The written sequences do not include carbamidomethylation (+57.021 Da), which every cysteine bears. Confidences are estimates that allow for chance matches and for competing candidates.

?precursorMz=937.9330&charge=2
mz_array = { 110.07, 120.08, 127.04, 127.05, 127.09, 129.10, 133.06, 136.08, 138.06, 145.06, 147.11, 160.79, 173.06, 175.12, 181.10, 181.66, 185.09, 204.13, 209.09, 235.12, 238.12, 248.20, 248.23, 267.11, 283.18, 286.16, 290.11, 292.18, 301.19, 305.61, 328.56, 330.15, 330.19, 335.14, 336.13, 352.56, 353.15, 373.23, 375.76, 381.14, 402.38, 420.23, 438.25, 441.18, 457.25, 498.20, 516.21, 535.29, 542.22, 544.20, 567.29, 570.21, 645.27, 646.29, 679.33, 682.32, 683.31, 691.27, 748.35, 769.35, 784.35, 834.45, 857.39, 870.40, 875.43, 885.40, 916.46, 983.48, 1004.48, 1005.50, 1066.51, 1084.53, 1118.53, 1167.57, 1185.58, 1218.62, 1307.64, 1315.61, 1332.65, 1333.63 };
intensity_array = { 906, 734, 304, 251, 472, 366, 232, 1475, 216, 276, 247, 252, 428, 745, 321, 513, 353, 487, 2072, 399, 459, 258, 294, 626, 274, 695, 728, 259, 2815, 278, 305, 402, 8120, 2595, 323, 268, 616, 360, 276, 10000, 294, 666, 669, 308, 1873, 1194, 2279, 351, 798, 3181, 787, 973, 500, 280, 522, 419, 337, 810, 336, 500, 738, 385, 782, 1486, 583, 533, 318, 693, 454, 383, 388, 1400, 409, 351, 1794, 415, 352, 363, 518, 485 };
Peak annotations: 147.11 y1, 204.13 y2, 301.19 y3, 438.25 y4, 209.09 b2, 381.14 b4, 544.20 b5, 691.27 b6, 129.10 y1-H2O, 283.18 y3-H2O, 420.23 y4-H2O, 1167.57 y11-NH3, 181.10 a2, 238.12 a3, 353.15 a4, 516.21 a5, 110.07 immonium H, 120.08 immonium F, 136.08 immonium Y
Top hit: [Gln->pyro-Glu]-QPGDYFTTITSDQHPGK
Confidence in the match: high, 99%
Elemental formula: C83H119N21O29; Monoisotopic mass: 1873.8483 Da; Mass error: +1.7 ppm; Cleavages seen: 8 of 16

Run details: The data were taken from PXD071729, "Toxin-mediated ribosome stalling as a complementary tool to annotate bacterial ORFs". Origin (species): Mycobacterium tuberculosis H37Rv. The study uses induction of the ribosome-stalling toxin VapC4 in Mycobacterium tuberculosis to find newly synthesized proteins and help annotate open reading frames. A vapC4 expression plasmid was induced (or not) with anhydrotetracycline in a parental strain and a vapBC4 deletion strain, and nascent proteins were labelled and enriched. Proteolytic enzyme: trypsin. Measurements were performed with Orbitrap Eclipse as the instrument.